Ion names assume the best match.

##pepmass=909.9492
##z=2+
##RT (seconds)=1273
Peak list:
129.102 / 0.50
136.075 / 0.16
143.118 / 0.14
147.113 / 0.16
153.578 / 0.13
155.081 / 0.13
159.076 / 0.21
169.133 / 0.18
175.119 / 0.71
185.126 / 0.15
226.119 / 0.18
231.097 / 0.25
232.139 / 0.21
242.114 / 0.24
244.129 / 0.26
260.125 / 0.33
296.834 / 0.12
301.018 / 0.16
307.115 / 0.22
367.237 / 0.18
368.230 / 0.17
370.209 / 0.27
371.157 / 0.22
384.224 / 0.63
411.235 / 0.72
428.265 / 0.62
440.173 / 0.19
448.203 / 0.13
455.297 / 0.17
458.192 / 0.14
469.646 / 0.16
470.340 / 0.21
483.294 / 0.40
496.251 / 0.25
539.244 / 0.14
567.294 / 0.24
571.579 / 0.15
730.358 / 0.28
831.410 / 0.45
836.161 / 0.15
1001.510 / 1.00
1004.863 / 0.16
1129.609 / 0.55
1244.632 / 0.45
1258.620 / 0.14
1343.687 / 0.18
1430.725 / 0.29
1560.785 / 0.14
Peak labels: 175.119 [y1] | 232.139 [y2] | 496.251 [y4] | 567.294 [y5] | 730.358 [y6] | 831.410 [y7] | 1001.510 [y9] | 1129.609 [y10] | 1244.632 [y11] | 1343.687 [y12] | 1430.725 [y13] | 159.076 [b2] | 260.125 [b3] | 242.114 [b3-H2O] | 371.157 [b4-H2O] | 458.192 [b5-H2O] | 231.097 [internal-TE] | 244.129 [internal-DK] | 136.075 [Y immonium]
Interpretation: SATESVDKGLTYAYTGR, 0.99
Precursor error: +2.4 ppm
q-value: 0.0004
Protein: Large ribosomal subunit protein bL20 (rplT, A0A0K2G7B9)
Location: 34-50
Observed mass: 1817.884 Da
Residues the ladder does not order: S1-A2, G9-L10, Y14-T15

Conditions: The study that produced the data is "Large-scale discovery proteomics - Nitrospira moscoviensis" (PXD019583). The origin of the sample is Nitrospira moscoviensis. Sample details: strain: M-1; genome: NZ_CP011801.1; material: cells; medium: NOB mineral salts medium with nitrite; setting: membrane bioreactor, steady state; extract: membrane protein fraction (DDM solubilised). Cleavage enzyme: trypsin. Measurements were performed with Q Exactive as the instrument.